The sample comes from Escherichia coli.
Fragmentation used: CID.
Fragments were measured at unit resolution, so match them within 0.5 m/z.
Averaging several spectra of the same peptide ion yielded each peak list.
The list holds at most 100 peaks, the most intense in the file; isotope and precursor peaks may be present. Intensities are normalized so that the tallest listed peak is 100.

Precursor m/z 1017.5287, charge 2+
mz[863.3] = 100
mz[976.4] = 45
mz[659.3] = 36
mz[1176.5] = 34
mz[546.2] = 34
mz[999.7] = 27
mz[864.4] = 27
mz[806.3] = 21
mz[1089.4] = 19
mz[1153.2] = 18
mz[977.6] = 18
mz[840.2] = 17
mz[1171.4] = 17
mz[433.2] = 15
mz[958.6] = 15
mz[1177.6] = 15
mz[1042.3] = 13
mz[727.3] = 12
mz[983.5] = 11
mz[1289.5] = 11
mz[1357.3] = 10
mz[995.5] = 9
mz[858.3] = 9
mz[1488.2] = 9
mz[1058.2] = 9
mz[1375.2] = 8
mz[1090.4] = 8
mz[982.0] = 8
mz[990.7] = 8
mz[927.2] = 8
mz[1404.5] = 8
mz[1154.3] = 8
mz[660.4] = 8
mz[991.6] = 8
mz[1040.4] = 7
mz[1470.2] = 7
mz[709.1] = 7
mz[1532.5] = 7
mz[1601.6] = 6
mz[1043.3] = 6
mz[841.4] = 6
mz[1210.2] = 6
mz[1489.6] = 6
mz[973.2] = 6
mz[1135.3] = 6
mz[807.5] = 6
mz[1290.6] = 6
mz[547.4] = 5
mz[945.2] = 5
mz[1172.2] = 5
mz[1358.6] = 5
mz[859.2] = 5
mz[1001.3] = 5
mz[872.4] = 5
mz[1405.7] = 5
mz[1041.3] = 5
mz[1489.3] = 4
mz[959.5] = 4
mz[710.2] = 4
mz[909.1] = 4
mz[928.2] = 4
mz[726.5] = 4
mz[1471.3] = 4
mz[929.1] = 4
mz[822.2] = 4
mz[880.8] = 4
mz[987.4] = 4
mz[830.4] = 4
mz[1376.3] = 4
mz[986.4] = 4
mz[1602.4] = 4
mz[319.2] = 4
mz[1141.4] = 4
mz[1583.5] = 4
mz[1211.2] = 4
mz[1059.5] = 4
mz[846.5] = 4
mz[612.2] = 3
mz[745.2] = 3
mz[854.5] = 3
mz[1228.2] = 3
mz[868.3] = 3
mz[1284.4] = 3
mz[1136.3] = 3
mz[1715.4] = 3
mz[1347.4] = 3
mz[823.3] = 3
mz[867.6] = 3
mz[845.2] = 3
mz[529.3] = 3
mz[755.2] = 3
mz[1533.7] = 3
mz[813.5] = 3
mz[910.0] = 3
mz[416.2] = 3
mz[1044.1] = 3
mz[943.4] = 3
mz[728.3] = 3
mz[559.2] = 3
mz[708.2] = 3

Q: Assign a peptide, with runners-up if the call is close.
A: EGISDQDLSLLGFILNSGR (prob. 0.99)

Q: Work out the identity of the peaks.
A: 319.2 y3+, 433.2 y4+, 546.2 y5+, 659.3 y6+, 806.3 y7+, 863.3 y8+, 976.4 y9+, 1089.4 y10+, 1176.5 y11+, 1289.5 y12+, 1404.5 y13+, 745.2 b7+, 858.3 b8+, 945.2 b9+, 1058.2 b10+, 1171.4 b11+, 1601.6 b15+, 612.2 b6-H2O+, 727.3 b7-H2O+, 840.2 b8-H2O+, 927.2 b9-H2O+, 1040.4 b10-H2O+, 1358.6 b13-NH3+, 660.4 y6+ iso1, 859.2 b8+ iso1, 864.4 y8+ iso1, 977.6 y9+ iso1, 1090.4 y10+ iso1, 1177.6 y11+ iso1, 1290.6 y12+ iso1, 1405.7 y13+ iso1, 1602.4 b15+ iso1

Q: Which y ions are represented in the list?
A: y3, y4, y5, y6, y7, y8, y9, y10, y11, y12 and y13.

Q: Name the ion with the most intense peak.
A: m/z 863.3, ion y8+, the last 8 residues (GFILNSGR), charge 1+.